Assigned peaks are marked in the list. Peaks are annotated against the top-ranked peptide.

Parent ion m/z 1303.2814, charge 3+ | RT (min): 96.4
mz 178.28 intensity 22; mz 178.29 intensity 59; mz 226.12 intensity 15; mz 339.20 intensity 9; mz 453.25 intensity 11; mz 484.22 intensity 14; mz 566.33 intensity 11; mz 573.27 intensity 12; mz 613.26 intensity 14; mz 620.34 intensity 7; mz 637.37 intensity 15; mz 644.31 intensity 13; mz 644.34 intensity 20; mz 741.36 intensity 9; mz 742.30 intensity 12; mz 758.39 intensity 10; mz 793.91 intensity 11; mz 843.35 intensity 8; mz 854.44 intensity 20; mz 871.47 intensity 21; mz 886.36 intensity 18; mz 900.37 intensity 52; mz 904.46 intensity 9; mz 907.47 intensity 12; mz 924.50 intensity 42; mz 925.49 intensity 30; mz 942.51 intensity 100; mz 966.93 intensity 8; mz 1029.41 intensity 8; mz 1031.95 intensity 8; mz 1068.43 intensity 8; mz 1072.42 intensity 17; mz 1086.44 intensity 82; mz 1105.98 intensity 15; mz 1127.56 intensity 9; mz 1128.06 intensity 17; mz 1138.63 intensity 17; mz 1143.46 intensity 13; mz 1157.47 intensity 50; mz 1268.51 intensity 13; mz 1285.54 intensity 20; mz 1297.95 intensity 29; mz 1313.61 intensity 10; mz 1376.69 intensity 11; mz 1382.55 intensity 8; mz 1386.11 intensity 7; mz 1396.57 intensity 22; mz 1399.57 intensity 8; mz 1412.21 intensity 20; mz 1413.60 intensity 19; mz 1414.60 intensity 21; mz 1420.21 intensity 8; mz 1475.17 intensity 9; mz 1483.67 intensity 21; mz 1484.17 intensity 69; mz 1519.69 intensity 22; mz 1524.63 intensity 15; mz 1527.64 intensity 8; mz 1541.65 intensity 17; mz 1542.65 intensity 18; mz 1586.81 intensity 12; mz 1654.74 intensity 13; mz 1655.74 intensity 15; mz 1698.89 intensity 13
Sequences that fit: no confident match
Measured neutral mass: 3906.822 Da

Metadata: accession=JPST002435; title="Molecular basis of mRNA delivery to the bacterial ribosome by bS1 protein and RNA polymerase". The sample was taken from Escherichia coli. Whole-cell cross-linking of E. coli, RpoB pull-down, digestion, peptide size-exclusion chromatography fractionation; LC-MS/MS on Orbitrap Fusion Lumos. Sample details: fraction: peptide SEC fraction 6. The proteins were cleaved with trypsin. MS/MS on Orbitrap Fusion Lumos, fragmentation by HCD.